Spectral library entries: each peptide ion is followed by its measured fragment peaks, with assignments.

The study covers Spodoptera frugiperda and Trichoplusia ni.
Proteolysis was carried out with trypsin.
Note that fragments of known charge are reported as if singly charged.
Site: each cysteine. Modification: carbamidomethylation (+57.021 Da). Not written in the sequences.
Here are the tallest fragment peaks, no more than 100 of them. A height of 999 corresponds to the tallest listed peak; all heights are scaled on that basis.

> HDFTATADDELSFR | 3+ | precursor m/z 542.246
* 120.081 ... 387 immonium F
* 128.504 ... 36
* 129.102 ... 318
* 136.076 ... 999
* 141.066 ... 350
* 159.077 ... 91 internal-AD-CO
* 162.239 ... 48
* 169.098 ... 48
* 173.091 ... 67 internal-TA
* 175.119 ... 106 y1
* 186.087 ... 55
* 187.072 ... 80 internal-AD
* 198.087 ... 489
* 201.124 ... 55 internal-LS
* 244.097 ... 58
* 253.092 ... 123 b2
* 267.153 ... 76
* 328.145 ... 122 b6-H2O^2
* 353.146 ... 79
* 409.222 ... 359 y3
* 492.254 ... 64
* 495.669 ... 55
* 522.306 ... 510 y4
* 538.270 ... 102
* 572.250 ... 275 b5
* 609.305 ... 226
* 632.267 ... 55
* 651.347 ... 123 y5
* 655.287 ... 425 b6-H2O
* 673.293 ... 103 b6
* 706.322 ... 380
* 723.349 ... 543
* 766.371 ... 287 y6
* 881.406 ... 619 y7
* 952.446 ... 91 y8
* 974.378 ... 83 b9
* 1083.585 ... 992
* 1103.427 ... 72 b10
ID confidence: very high

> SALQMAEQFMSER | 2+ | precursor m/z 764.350
* 120.081 ... 26 immonium F
* 131.082 ... 44 a2
* 131.118 ... 38
* 158.092 ... 10 y1-NH3
* 159.077 ... 94 b2
* 159.091 ... 15
* 160.112 ... 59
* 175.119 ... 128 y1
* 184.109 ... 39
* 201.088 ... 11 internal-AE
* 212.102 ... 34
* 217.134 ... 142
* 227.139 ... 33
* 232.112 ... 20 internal-QM-CO
* 242.150 ... 192 internal-LQ
* 245.129 ... 118
* 254.150 ... 30 b3-H2O
* 260.106 ... 30 internal-QM
* 272.161 ... 118 b3
* 289.187 ... 64
* 304.162 ... 22 y2
* 306.160 ... 22
* 313.153 ... 15
* 313.188 ... 17 internal-ALQ
* 314.118 ... 23
* 359.171 ... 96
* 374.168 ... 10 y3-NH3
* 383.138 ... 10
* 391.193 ... 105 y3
* 400.218 ... 65 b4
* 416.196 ... 22
* 432.224 ... 30
* 438.238 ... 26
* 442.211 ... 24
* 443.158 ... 11
* 453.229 ... 28
* 455.263 ... 11
* 460.223 ... 60
* 513.245 ... 39 b5-H2O
* 522.233 ... 115 y4
* 531.257 ... 63 b5
* 639.310 ... 178
* 669.302 ... 158 y5
* 690.808 ... 41
* 718.290 ... 11
* 754.336 ... 105
* 779.350 ... 11 y6-H2O
* 780.337 ... 48 y6-NH3
* 797.362 ... 277 y6
* 872.339 ... 11
* 883.379 ... 54
* 889.369 ... 45
* 908.396 ... 43 y7-H2O
* 926.405 ... 382 y7
* 979.430 ... 23 y8-H2O
* 980.413 ... 45 y8-NH3
* 997.438 ... 955 y8
* 1041.599 ... 11
* 1068.459 ... 209
* 1110.469 ... 40 y9-H2O
* 1128.482 ... 999 y9
* 1151.491 ... 18
* 1169.501 ... 99
* 1170.520 ... 42
* 1220.526 ... 15
* 1222.497 ... 12
* 1238.532 ... 139 y10-H2O
* 1239.513 ... 219 y10-NH3
* 1256.542 ... 344 y10
* 1266.533 ... 41
* 1283.544 ... 169
* 1340.555 ... 61
* 1363.583 ... 40
* 1369.618 ... 29 y11
* 1492.634 ... 28
* 1510.642 ... 152
* 1527.666 ... 212
ID confidence: very high

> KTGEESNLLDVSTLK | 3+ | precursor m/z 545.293
* 120.081 ... 36
* 127.052 ... 20
* 129.103 ... 237 y1-H2O
* 135.534 ... 18
* 136.076 ... 45
* 143.156 ... 21
* 147.113 ... 46 y1
* 175.119 ... 42
* 183.150 ... 28
* 187.109 ... 42 internal-VS
* 199.182 ... 41
* 211.144 ... 28
* 229.117 ... 35 internal-LD
* 237.134 ... 32
* 247.108 ... 34
* 260.197 ... 58 y2
* 270.144 ... 38 b3-NH3
* 276.382 ... 25
* 336.203 ... 27
* 385.172 ... 42
* 416.214 ... 94 b4
* 448.279 ... 154 y4
* 516.938 ... 28
* 547.346 ... 194 y5
* 600.337 ... 33
* 623.332 ... 131
* 632.279 ... 36
* 641.347 ... 100
* 662.372 ... 999 y6
* 664.343 ... 56
* 688.360 ... 47
* 722.400 ... 37
* 729.302 ... 106 b7-NH3
* 741.409 ... 40
* 746.330 ... 763 b7
* 774.415 ... 28
* 775.456 ... 513 y7
* 793.377 ... 196
* 828.447 ... 33
* 842.398 ... 58 b8-NH3
* 844.389 ... 28
* 845.348 ... 43
* 859.413 ... 489 b8
* 861.499 ... 51
* 862.507 ... 51
* 945.066 ... 32
* 1022.536 ... 130
* 1184.976 ... 29
* 1335.061 ... 30
ID confidence: very high

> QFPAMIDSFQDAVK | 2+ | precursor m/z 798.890
* 120.081 ... 62 immonium F
* 129.102 ... 19 y1-H2O
* 130.086 ... 29 y1-NH3
* 141.102 ... 90 internal-PA-CO
* 147.113 ... 52 y1
* 169.097 ... 220 internal-PA
* 186.092 ... 38
* 203.117 ... 42
* 217.137 ... 40
* 230.129 ... 214
* 231.113 ... 280
* 244.092 ... 11 internal-QD
* 246.182 ... 24 y2
* 248.140 ... 386 a2
* 258.124 ... 136 b2-H2O
* 259.108 ... 24 b2-NH3
* 276.135 ... 125 b2
* 300.138 ... 173 internal-PAM
* 315.131 ... 21 internal-QDA
* 317.219 ... 69 y3
* 356.161 ... 192 b3-NH3
* 360.158 ... 11 internal-MID
* 373.188 ... 27 b3
* 385.226 ... 45
* 391.162 ... 20 internal-FQD
* 413.223 ... 42 internal-PAMI
* 426.215 ... 24 b4-H2O
* 427.198 ... 259 b4-NH3
* 432.247 ... 73 y4
* 462.196 ... 10 internal-FQDA
* 478.194 ... 26 internal-DSFQ
* 482.240 ... 19
* 528.249 ... 95 internal-PAMID
* 542.298 ... 11 y5-H2O
* 543.283 ... 11 y5-NH3
* 549.235 ... 10
* 558.244 ... 19 b5-NH3
* 560.306 ... 57 y5
* 593.221 ... 30
* 615.284 ... 11 internal-PAMIDS
* 664.252 ... 45
* 670.339 ... 28 b6-H2O
* 706.305 ... 12
* 707.374 ... 51 y6
* 744.338 ... 12
* 762.350 ... 20
* 763.323 ... 35
* 777.340 ... 19
* 789.880 ... 52 prec-H2O^2
* 794.408 ... 257 y7
* 872.394 ... 11 b8-H2O
* 890.409 ... 65 b8
* 908.387 ... 12
* 909.433 ... 481 y8
* 987.419 ... 11
* 1005.438 ... 100
* 1022.516 ... 406 y9
* 1076.475 ... 71
* 1147.550 ... 10
* 1153.557 ... 346 y10
* 1175.535 ... 50
* 1224.594 ... 250 y11
* 1262.549 ... 24 b11-H2O
* 1303.639 ... 25 y12-H2O
* 1321.647 ... 999 y12
* 1333.573 ... 32
* 1468.724 ... 34 y13
ID confidence: very high